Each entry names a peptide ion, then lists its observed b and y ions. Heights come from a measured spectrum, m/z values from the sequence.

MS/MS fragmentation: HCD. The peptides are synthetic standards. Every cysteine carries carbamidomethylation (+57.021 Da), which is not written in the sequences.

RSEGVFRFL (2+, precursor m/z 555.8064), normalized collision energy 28
132.102 [10] "y1",
244.140 [5] "b2",
279.170 [24] "y2",
338.674 [2] "b6++",
373.183 [32] "b3",
416.725 [100] "b7++",
490.259 [24] "b8++",
529.273 [40] "b5",
582.340 [5] "y4",
676.341 [16] "b6",
738.430 [29] "y6",
867.472 [7] "y7",
954.504 [29] "y8"

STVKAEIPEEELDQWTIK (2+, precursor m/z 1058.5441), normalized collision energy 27
361.245 [6] "y3",
416.250 [6] "b4",
487.287 [17] "b5",
547.324 [6] "y4",
616.330 [31] "b6",
675.382 [9] "y5",
729.414 [57] "b7",
790.409 [3] "y6",
914.970 [14] "y15++",
1032.536 [3] "y8",
1387.674 [100] "y11",
1441.706 [6] "b13",
1500.758 [17] "y12",
1629.801 [11] "y13",
1700.838 [14] "y14"

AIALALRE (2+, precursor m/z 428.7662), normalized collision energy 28
185.128 [29] "b2",
256.166 [14] "b3",
304.162 [2] "y2",
369.250 [1] "b4",
417.246 [6] "y3",
488.283 [28] "y4",
601.367 [25] "y5",
672.404 [100] "y6",
785.488 [1] "y7"

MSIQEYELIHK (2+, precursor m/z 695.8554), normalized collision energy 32
147.113 [19] "y1",
219.080 [61] "b2",
284.172 [100] "y2",
332.164 [13] "b3",
397.256 [28] "y3",
401.727 [3] "y6++",
460.222 [7] "b4",
510.340 [27] "y4",
530.277 [10] "y8++",
586.819 [13] "y9++",
589.265 [5] "b5",
630.335 [10] "y10++",
639.382 [23] "y5",
802.446 [53] "y6",
881.371 [2] "b7",
931.488 [83] "y7",
994.455 [2] "b8",
1059.547 [53] "y8",
1172.631 [16] "y9",
1244.598 [2] "b10",
1259.663 [15] "y10"

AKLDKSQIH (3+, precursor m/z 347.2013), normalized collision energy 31
156.077 [100] "y1",
200.139 [7] "b2",
242.629 [1] "y4++",
269.161 [17] "y2",
306.677 [14] "y5++",
313.223 [2] "b3",
364.190 [17] "y6++",
397.219 [4] "y3",
420.732 [25] "y7++",
428.250 [3] "b4",
484.251 [28] "y4",
484.780 [6] "y8++",
612.346 [12] "y5",
727.373 [15] "y6",
840.457 [2] "y7"

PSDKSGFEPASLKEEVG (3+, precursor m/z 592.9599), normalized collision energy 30
175.108 [18] "y2",
185.092 [10] "b2",
300.119 [9] "b3",
360.172 [11] "b7++",
424.693 [55] "b8++",
428.214 [19] "b4",
433.193 [2] "y4",
465.251 [100] "y9++",
473.219 [41] "b9++",
508.738 [21] "b10++",
515.246 [6] "b5",
552.254 [11] "b11++",
561.288 [20] "y5",
572.267 [4] "b6",
608.796 [7] "b12++",
672.843 [3] "b13++",
674.372 [11] "y6",
719.336 [19] "b7",
737.365 [14] "b14++",
739.380 [3] "y14++",
761.404 [41] "y7",
796.894 [5] "y15++",
801.886 [39] "b15++",
832.441 [24] "y8",
840.410 [20] "y16++",
848.378 [75] "b8",
851.420 [9] "b16++",
929.494 [53] "y9",
1016.468 [3] "b10",
1058.536 [2] "y10"

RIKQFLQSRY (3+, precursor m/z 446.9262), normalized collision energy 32
182.081 [9] "y1",
263.677 [7] "b4++",
270.192 [16] "b2",
333.682 [2] "y5++",
337.211 [10] "b5++",
338.182 [2] "y2",
393.753 [2] "b6++",
398.287 [28] "b3",
425.214 [32] "y3",
526.346 [18] "b4",
553.273 [100] "y4",
666.357 [50] "y5",
673.414 [11] "b5",
786.498 [2] "b6",
813.425 [26] "y6",
941.484 [2] "y7"

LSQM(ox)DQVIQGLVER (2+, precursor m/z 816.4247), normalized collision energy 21
175.119 [25] "y1",
304.162 [38] "y2",
403.230 [62] "y3",
476.217 [25] "b4",
573.336 [88] "y5",
591.244 [25] "b5",
701.394 [88] "y6",
716.367 [88] "y12++",
719.303 [12] "b6",
759.883 [38] "y13++",
814.478 [100] "y7",
818.371 [50] "b7",
913.547 [38] "y8",
931.455 [38] "b8",
1041.605 [25] "y9",
1059.514 [25] "b9",
1156.632 [25] "y10",
1229.620 [12] "b11",
1303.667 [12] "y11"

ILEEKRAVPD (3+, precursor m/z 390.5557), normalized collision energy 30
227.175 [17] "b2",
231.098 [8] "y2",
343.203 [24] "y6++",
356.218 [2] "b3",
385.232 [5] "b6++",
407.725 [19] "y7++",
472.246 [22] "y8++",
485.261 [3] "b4",
528.788 [65] "y9++",
557.304 [100] "y5",
685.399 [28] "y6",
814.442 [20] "y7",
943.484 [3] "y8"